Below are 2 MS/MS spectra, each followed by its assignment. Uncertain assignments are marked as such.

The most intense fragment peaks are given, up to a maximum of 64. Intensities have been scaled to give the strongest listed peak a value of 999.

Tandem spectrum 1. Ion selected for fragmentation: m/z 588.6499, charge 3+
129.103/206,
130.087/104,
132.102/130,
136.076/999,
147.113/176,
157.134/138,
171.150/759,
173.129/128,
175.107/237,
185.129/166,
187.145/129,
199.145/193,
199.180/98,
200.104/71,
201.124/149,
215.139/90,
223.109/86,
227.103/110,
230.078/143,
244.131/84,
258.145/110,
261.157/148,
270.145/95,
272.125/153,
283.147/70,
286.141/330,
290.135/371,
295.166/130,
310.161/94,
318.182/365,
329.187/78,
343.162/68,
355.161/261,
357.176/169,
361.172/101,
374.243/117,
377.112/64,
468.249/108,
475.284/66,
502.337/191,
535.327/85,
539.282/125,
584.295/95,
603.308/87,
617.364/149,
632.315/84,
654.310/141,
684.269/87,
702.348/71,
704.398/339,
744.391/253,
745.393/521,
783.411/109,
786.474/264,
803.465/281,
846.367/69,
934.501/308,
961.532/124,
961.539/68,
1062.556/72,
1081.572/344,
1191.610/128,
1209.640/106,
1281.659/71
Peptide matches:
* VVGDLAQFMVSN[Deamidated]KLNK (almost certain)
Fragment matches:
129.103 → y1-H2O
130.087 → y1-NH3
147.113 → y1
171.150 → a2
199.145 → b2
244.131 → y2-NH3
261.157 → y2
272.125 → int(VGD)
286.141 → int(GDL)
357.176 → int(GDLA)
374.243 → y3
502.337 → y4
617.364 → y5
704.398 → y6
783.411 → y14++
803.465 → y7
934.501 → y8
1081.572 → y9
1191.610 → y10-H2O
1209.640 → y10

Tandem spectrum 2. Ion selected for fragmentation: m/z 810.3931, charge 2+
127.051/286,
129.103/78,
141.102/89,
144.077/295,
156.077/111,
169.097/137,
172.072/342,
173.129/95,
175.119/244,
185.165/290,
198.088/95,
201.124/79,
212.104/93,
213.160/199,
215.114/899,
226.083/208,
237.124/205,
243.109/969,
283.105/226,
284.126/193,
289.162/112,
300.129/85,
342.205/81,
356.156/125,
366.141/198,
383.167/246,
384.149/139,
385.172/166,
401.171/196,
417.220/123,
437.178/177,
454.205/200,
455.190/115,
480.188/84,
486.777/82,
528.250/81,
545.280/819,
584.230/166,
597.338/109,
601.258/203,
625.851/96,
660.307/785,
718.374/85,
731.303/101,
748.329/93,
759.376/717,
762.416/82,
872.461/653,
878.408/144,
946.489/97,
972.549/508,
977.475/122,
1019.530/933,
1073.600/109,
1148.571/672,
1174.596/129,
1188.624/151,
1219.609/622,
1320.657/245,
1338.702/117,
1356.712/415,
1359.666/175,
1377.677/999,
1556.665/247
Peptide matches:
* [Carbamidomethyl]-NAGTAEFLVDQQNR (about even)
Fragment matches:
144.077 → a1
172.072 → b1
175.119 → y1
185.165 → int(LV-CO)
213.160 → int(LV)
215.114 → a2
226.083 → b2-NH3
243.109 → b2
283.105 → b3-NH3
289.162 → y2
300.129 → b3
383.167 → b4-H2O
384.149 → b4-NH3
417.220 → y3
454.205 → b5-H2O
455.190 → b5-NH3
528.250 → y4-NH3
545.280 → y4
584.230 → b6-NH3
601.258 → b6
660.307 → y5
731.303 → b7-NH3
748.329 → b7
759.376 → y6
872.461 → y7
1019.530 → y8
1148.571 → y9
1219.609 → y10
1320.657 → y11
1359.666 → y12-H2O
1377.677 → y12

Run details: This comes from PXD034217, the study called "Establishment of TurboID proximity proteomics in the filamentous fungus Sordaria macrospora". Taxon: Sordaria macrospora. The study establishes TurboID-based proximity labeling (BioID) in the filamentous fungus Sordaria macrospora, using the STRIPAK complex interactor SCI1 as bait. Four biological replicates of a deletion strain complemented with SCI1-TurboID and four of a control strain expressing free TurboID were biotin-boosted, and biotinylated proteins were affinity-enriched and quantified label-free. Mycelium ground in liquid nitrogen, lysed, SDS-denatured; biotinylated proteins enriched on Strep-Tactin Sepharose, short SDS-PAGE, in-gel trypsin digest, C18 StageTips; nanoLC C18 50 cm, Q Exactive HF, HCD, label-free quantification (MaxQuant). Proteolytic enzyme: trypsin. The instrument used was Q Exactive HF. Where isotope peaks gave a fragment's charge, it was converted to its singly charged m/z.